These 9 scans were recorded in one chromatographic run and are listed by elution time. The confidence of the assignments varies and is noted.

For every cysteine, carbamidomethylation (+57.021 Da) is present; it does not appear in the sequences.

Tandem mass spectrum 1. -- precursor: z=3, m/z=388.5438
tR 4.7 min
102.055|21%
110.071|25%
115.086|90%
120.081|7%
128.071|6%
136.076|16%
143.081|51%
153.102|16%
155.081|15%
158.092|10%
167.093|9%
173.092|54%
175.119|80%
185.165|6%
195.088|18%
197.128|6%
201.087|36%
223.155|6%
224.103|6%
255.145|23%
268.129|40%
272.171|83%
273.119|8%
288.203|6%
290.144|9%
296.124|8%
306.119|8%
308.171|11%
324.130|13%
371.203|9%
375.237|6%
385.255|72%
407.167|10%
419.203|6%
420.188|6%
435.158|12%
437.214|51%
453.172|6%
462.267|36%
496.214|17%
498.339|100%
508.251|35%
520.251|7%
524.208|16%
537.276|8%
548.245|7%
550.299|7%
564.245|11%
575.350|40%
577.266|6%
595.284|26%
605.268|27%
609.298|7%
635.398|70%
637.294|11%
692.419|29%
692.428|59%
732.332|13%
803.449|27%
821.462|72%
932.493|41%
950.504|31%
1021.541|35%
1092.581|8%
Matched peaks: y1 +R at 175.119, y2 +P at 272.171, y3 +I at 385.255, y4 +I at 498.339, y5 +H at 635.398, y6 +G at 692.419, y7 +E at 821.462, y8 +E at 950.504, y9 +A at 1021.541, y10 +A at 1092.581, b2 +AA at 143.081, y1-17 at 158.092, y2-17 at 255.145, y7-18 at 803.449, y8-18 at 932.493, a2 at 115.086, internal GH-28 at 167.093, internal AE-28 at 173.092, internal GH at 195.088, internal AE at 201.087, internal EGH-18 at 306.119, internal GHI at 308.171, internal EGH at 324.130, internal EGHI at 437.214, internal EEGH at 453.172, imm E at 102.055, imm H at 110.071
Assignment: AAAEEGHIIPR
Match confidence: 99%
Formula: C50H82N16O16
Mass error: +0.1 ppm
Share of listed intensity explained: 67%
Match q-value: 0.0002

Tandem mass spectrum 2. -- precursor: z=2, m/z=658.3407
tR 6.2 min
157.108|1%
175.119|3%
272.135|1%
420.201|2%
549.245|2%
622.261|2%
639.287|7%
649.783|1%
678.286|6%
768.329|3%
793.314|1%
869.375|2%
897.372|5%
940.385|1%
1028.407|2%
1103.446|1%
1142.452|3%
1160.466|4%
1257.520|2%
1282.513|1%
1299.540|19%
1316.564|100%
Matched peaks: y1 +R at 175.119, y1-18 at 157.108
Assignment: HHVAPELDELR
Match confidence: 60%

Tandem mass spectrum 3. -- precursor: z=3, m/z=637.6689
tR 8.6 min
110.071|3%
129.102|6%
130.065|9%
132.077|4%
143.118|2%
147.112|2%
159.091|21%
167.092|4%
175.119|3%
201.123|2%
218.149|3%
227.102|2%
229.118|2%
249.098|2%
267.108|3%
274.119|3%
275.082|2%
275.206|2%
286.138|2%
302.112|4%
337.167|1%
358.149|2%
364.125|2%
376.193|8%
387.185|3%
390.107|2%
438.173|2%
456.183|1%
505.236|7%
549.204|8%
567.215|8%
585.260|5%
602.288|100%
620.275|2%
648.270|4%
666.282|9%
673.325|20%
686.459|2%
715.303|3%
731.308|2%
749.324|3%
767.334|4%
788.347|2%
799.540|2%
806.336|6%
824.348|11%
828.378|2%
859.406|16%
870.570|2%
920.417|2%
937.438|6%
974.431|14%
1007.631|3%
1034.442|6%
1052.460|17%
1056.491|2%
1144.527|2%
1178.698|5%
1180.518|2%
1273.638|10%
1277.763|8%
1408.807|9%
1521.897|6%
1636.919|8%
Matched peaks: y1 +K at 147.112, y2 +K at 275.206, y6 at 686.459, y7 +L at 799.540, y8 +A at 870.570, y9 +H at 1007.631, y11 +GN at 1178.698, y12 +V at 1277.763, y13 +M at 1408.807, y14 +L at 1521.897, y15 +D at 1636.919, b2 +NC at 275.082, b3 +D at 390.107, y1-18 at 129.102, imm H at 110.071
Assignment: NCDLMVGNHALIQGLKK
Match confidence: 90%
Formula: C81H139N25O24S2
Mass error: -0.9 ppm
Share of listed intensity explained: 15%
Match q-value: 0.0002

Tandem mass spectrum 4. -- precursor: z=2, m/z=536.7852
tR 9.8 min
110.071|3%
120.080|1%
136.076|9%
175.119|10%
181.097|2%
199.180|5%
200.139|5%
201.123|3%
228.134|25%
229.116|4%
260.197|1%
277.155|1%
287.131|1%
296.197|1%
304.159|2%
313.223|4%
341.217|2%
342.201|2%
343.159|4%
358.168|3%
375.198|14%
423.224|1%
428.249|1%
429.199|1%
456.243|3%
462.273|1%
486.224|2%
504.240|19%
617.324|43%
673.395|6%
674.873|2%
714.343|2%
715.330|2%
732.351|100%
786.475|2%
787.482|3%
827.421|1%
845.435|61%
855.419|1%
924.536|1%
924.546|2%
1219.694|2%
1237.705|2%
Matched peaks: y1 +R at 175.119, y2 +E at 304.159, y3 +A at 375.198, y4 +E at 504.240, y5 +L at 617.324, y6 +D at 732.351, y7 +I at 845.435, y7(2+) at 423.224, b3 +GGI at 228.134, b4 +I at 341.217, b5 +D at 456.243, y2-17 at 287.131, y3-17 at 358.168, y6-18 at 714.343, y6-17 at 715.330, y7-18 at 827.421, a3 at 200.139, a4 at 313.223, a5 at 428.249, internal ID-28 at 201.123, internal ID at 229.116, internal IID at 342.201, internal DLEA at 429.199
Assignment: GGIIDLEAER
Match confidence: 99%
Formula: C45H77N13O17
Mass error: -0.2 ppm
Share of listed intensity explained: 86%
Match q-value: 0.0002

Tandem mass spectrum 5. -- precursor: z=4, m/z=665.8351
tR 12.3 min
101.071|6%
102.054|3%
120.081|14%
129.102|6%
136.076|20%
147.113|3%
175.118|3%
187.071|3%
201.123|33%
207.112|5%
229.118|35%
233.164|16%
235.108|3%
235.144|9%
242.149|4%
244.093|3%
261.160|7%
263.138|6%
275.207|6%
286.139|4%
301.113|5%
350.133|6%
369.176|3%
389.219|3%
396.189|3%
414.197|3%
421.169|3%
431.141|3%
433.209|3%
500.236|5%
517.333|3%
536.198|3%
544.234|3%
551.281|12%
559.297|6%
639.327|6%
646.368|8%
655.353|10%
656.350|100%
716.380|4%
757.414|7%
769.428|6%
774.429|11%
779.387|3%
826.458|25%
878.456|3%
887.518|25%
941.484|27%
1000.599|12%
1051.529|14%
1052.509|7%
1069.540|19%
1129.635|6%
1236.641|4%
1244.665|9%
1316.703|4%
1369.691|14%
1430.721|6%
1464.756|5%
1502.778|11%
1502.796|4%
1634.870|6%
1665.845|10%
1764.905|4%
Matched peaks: y1 +K at 147.113, y5 at 551.281, y7 +LD at 779.387, y8 +V at 878.456, b12 at 1369.691, b17(2+) at 941.484, y1-18 at 129.102, b11-18 at 1236.641, imm Y at 136.076
Assignment: YGVLHIHGLYTDPCGVVLDPSGYK
Match confidence: 60%

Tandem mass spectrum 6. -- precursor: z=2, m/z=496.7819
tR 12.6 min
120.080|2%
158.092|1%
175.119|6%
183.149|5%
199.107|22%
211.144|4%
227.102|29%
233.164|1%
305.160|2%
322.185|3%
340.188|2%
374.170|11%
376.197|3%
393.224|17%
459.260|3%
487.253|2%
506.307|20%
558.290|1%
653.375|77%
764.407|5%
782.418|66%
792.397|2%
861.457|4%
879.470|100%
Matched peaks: y1 +R at 175.119, y2 +F at 322.185, y3 +A at 393.224, y4 +I at 506.307, y5 +F at 653.375, y6 +E at 782.418, y7 +P at 879.470, b2 +IP at 211.144, b3 +E at 340.188, b4 +F at 487.253, y1-17 at 158.092, y2-17 at 305.160, y3-17 at 376.197, y6-18 at 764.407, y7-18 at 861.457, a2 at 183.149, a4 at 459.260, internal PE-28 at 199.107, internal PE at 227.102, internal PEF at 374.170, internal PEFIA at 558.290, imm F at 120.080
Assignment: IPEFIAFR
Match confidence: 99%
Formula: C49H73N11O11
Mass error: +0.1 ppm
Share of listed intensity explained: 99%
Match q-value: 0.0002

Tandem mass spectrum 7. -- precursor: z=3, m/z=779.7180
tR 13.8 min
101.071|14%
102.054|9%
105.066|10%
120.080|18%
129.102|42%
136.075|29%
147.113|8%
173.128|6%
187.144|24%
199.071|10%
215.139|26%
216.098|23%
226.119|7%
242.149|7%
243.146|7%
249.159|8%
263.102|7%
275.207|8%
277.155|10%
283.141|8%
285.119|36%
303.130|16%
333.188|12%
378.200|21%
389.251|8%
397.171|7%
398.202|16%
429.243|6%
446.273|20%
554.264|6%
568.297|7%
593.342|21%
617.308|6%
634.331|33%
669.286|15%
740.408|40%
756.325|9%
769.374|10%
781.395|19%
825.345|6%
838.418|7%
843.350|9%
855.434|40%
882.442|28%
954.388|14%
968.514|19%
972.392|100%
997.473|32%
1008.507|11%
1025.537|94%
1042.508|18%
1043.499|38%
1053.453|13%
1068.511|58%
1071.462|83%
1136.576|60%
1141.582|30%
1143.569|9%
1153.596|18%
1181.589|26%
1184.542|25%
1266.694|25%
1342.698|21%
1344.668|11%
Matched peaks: y1 +K at 147.113, y2 +K at 275.207, y3 +N at 389.251, y4 +G at 446.273, y5 +F at 593.342, y6 +F at 740.408, y7 +D at 855.434, y8 +L at 968.514, y9 +G at 1025.537, y10 +Q at 1153.596, y11 +L at 1266.694, b4 at 554.264, b5 +D at 669.286, b6 +S at 756.325, b7 +S at 843.350, b8 +E at 972.392, b9 +V at 1071.462, b10 +L at 1184.542, y1-18 at 129.102, y4-17 at 429.243, y7-17 at 838.418, y9-17 at 1008.507, y10-17 at 1136.576, y10-18(2+) at 568.297, b7-18 at 825.345, b8-18 at 954.388, b9-18 at 1053.453, internal LQ at 242.149, internal NK at 243.146, internal DF at 263.102, imm Q at 101.071, imm E at 102.054, imm F at 120.080, imm Y at 136.075
Assignment: KYDFDSSEVLQGLDFFGNKK
Match confidence: 99%
Formula: C107H157N25O34
Mass error: -0.1 ppm
Share of listed intensity explained: 58%
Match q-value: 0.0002

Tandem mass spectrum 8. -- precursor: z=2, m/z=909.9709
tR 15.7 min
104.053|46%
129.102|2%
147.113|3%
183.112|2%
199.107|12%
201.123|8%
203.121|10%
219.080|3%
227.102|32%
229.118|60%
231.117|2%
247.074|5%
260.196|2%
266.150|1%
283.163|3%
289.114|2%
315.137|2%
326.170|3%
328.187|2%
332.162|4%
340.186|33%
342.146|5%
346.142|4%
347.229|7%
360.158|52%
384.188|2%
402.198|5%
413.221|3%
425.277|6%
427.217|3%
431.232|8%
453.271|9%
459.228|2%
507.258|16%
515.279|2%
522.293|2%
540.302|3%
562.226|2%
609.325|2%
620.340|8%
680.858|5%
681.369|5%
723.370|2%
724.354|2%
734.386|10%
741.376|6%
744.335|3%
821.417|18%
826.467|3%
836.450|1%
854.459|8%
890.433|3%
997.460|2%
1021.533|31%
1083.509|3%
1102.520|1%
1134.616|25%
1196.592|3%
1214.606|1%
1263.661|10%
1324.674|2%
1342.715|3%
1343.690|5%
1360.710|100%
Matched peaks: y1 +K at 147.113, y2 +L at 260.196, y3 +S at 347.229, y4 +C at 507.258, y5 +L at 620.340, y6 +N at 734.386, y7 +S at 821.417, y9 +LS at 1021.533, y10 +L at 1134.616, y11 +E at 1263.661, y12 +P at 1360.710, y12(2+) at 680.858, b2 +ID at 229.118, b3 +M at 360.158, b4 +V at 459.228, y1-18 at 129.102, y8-18 at 890.433, y12-17 at 1343.690, b3-18 at 342.146, a2 at 201.123, a3 at 332.162, a4 at 431.232, internal PE-28 at 199.107, internal MV-28 at 203.121, internal DM-28 at 219.080, internal PE at 227.102, internal MV at 231.117, internal DM at 247.074, internal SSN at 289.114, internal VPE at 326.170, internal PEL at 340.186, internal DMV at 346.142, internal LSSN at 402.198, internal PELL at 453.271, internal PELLS at 540.302, imm M at 104.053
Assignment: IDMVPELLSSNLCSLK
Match confidence: 99%
Formula: C78H135N19O26S2
Mass error: +0.3 ppm
Share of listed intensity explained: 88%
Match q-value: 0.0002

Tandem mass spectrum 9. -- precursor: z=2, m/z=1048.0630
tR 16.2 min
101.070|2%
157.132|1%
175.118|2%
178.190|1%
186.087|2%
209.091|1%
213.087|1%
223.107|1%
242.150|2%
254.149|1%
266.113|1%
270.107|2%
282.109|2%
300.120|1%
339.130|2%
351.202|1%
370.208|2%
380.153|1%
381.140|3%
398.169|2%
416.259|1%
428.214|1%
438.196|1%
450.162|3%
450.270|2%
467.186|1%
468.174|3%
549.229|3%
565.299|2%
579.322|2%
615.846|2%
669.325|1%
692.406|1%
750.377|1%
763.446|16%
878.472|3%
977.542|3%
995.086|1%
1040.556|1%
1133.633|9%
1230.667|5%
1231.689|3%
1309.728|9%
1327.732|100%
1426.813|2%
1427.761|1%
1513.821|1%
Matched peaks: y1 +R at 175.118, y4 +GAL at 416.259, y5 +Y at 579.322, y6 +I at 692.406, y7 +A at 763.446, y8 +D at 878.472, y9 +V at 977.542, y11 +GV at 1133.633, y12 +P at 1230.667, y12(2+) at 615.846, y13 +P at 1327.732, y14 +V at 1426.813, y15 +S at 1513.821, b4 at 370.208, b7 +PDS at 669.325, y13-18 at 1309.728, b8-18 at 750.377, a2 at 157.132, internal QG at 186.087, internal PD at 213.087, internal LQ at 242.150, internal PGV at 254.149, internal GPD at 270.107, internal PDS-18 at 282.109, internal PDS at 300.120, internal VPPG at 351.202, internal QGPD at 398.169, internal PPGVV at 450.270, internal PPGVVD at 565.299, imm Q at 101.070
Assignment: ALQGPDSVPPGVVDAIYGALR
Match confidence: 98%
Formula: C94H151N25O29
Mass error: +0.2 ppm
Share of listed intensity explained: 86%
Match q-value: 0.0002

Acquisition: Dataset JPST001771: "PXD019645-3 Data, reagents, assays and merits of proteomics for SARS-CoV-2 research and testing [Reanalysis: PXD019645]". Sample details: material: cells. The digesting enzyme was trypsin. The mass spectrometer was Orbitrap Fusion Lumos.